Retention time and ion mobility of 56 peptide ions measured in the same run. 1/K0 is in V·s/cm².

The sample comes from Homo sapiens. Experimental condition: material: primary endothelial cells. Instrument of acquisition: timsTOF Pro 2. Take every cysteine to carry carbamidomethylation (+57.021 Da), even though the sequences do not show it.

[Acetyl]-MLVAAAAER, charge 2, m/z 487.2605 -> 1/K0 0.870, RT 41.1 min
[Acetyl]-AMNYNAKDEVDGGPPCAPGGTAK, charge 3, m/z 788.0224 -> 1/K0 1.020, RT 23.5 min
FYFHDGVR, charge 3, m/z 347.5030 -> 1/K0 0.743, RT 19.3 min
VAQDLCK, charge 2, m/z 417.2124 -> 1/K0 0.764, RT 7.5 min
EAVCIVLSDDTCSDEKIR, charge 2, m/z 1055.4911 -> 1/K0 1.235, RT 30.5 min
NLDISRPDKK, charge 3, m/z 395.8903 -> 1/K0 0.710, RT 9.6 min
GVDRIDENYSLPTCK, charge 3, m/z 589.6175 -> 1/K0 0.806, RT 23.7 min
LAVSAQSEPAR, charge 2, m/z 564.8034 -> 1/K0 0.892, RT 11.8 min
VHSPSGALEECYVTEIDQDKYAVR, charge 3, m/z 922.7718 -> 1/K0 1.078, RT 34.2 min
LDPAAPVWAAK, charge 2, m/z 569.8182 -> 1/K0 0.861, RT 31.4 min
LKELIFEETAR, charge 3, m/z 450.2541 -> 1/K0 0.787, RT 29.3 min
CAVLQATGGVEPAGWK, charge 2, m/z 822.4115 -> 1/K0 1.058, RT 33.2 min
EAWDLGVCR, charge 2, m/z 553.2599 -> 1/K0 0.867, RT 29.1 min
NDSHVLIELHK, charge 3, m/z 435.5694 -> 1/K0 0.735, RT 18.4 min
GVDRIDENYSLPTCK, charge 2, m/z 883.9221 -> 1/K0 1.071, RT 23.6 min
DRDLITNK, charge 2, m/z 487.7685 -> 1/K0 0.830, RT 9.2 min
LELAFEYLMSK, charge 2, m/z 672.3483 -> 1/K0 0.964, RT 57.2 min
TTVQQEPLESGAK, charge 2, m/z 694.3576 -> 1/K0 0.965, RT 12.3 min
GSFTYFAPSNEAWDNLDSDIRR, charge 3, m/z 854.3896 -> 1/K0 0.944, RT 50.6 min
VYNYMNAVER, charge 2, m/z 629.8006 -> 1/K0 0.946, RT 24.3 min
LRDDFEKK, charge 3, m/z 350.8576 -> 1/K0 0.698, RT 7.3 min
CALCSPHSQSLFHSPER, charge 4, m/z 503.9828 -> 1/K0 0.841, RT 19.8 min
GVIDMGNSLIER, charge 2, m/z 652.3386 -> 1/K0 0.968, RT 38.4 min
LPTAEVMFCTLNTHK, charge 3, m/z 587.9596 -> 1/K0 0.860, RT 43.1 min
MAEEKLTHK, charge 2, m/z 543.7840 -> 1/K0 0.864, RT 6.4 min
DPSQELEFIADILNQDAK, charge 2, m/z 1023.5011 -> 1/K0 1.192, RT 62.9 min
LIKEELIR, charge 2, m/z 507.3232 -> 1/K0 0.885, RT 19.7 min
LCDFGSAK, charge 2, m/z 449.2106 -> 1/K0 0.806, RT 12.3 min
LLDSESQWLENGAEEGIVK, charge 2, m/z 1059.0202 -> 1/K0 1.201, RT 46.7 min
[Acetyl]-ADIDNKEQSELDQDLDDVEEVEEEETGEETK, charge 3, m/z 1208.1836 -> 1/K0 1.110, RT 53.1 min
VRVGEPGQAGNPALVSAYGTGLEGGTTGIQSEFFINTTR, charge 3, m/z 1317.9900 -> 1/K0 1.205, RT 54.0 min
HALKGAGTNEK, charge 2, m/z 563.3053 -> 1/K0 0.868, RT 0.6 min
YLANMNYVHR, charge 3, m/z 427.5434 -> 1/K0 0.764, RT 18.9 min
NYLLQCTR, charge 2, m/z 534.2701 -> 1/K0 0.881, RT 19.5 min
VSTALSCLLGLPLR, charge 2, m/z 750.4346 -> 1/K0 1.034, RT 60.3 min
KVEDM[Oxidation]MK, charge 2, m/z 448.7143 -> 1/K0 0.798, RT 6.0 min
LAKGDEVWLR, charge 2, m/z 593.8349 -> 1/K0 0.940, RT 22.3 min
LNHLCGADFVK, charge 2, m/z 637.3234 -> 1/K0 0.978, RT 21.0 min
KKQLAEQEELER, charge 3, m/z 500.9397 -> 1/K0 0.797, RT 8.6 min
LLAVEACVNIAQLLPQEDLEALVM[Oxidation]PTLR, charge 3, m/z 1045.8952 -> 1/K0 1.076, RT 63.2 min
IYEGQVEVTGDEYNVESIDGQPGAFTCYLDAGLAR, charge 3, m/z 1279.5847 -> 1/K0 1.224, RT 57.2 min
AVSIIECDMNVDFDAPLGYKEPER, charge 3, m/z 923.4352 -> 1/K0 1.040, RT 51.8 min
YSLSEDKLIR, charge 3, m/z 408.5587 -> 1/K0 0.745, RT 22.8 min
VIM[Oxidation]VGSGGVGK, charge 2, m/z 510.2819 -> 1/K0 0.841, RT 14.6 min
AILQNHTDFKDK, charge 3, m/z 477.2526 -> 1/K0 0.769, RT 12.1 min
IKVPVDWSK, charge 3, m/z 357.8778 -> 1/K0 0.727, RT 27.2 min
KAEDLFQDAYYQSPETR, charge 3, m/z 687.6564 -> 1/K0 0.886, RT 30.8 min
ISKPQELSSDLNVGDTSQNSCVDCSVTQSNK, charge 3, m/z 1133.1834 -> 1/K0 1.097, RT 27.4 min
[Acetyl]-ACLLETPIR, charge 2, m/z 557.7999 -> 1/K0 0.905, RT 50.7 min
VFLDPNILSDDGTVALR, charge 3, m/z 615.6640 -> 1/K0 0.914, RT 55.9 min
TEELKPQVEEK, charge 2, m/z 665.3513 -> 1/K0 0.976, RT 10.7 min
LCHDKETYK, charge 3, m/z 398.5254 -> 1/K0 0.729, RT 5.6 min
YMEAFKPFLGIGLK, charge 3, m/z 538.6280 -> 1/K0 0.793, RT 55.2 min
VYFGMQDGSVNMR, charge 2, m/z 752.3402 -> 1/K0 1.024, RT 32.6 min
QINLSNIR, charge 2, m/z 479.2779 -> 1/K0 0.819, RT 22.9 min
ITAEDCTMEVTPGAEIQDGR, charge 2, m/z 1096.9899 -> 1/K0 1.175, RT 28.4 min